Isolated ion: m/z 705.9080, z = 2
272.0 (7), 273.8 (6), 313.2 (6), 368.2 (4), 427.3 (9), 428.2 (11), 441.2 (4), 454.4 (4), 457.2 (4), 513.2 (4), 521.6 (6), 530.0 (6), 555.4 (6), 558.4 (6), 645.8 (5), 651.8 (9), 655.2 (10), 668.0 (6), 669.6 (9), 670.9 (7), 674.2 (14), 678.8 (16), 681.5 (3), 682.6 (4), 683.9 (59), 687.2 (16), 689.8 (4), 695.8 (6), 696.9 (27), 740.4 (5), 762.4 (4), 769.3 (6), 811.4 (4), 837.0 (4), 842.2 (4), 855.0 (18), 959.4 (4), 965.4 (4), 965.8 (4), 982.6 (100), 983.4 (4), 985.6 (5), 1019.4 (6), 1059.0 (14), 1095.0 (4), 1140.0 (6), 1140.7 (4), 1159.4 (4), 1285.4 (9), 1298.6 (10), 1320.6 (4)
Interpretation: TIVDEIGAIARPR 99%
Calculated mass: 1409.7991 Da
Error: +1.7 ppm
Share of listed intensity explained: 35%
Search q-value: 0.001
Source protein: Acetate--CoA ligase (acsA1, A0A975BJM0)
Residues: 614-626
Protein's organism: Desulfonema magnum
Neutral mass: 1409.801 Da
Order taken from the database: I2-D4, G7-A10, P12-R13
Marked peaks:
272.0  y2
428.2  y3
740.4  y7
427.3  y8 2+
982.6  y9
655.2  y12 2+
558.4  b5
696.9  prec-H2O 2+

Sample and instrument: Sample from Desulfonema magnum str. Montpellier. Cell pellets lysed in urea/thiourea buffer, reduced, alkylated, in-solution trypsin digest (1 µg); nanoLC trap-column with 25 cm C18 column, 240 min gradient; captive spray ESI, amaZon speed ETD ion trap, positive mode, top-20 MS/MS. Cleaved with trypsin. The mass spectrometer used for acquisition was Bruker Daltonics amaZon series. Expect fragment mass errors of up to 0.5 m/z.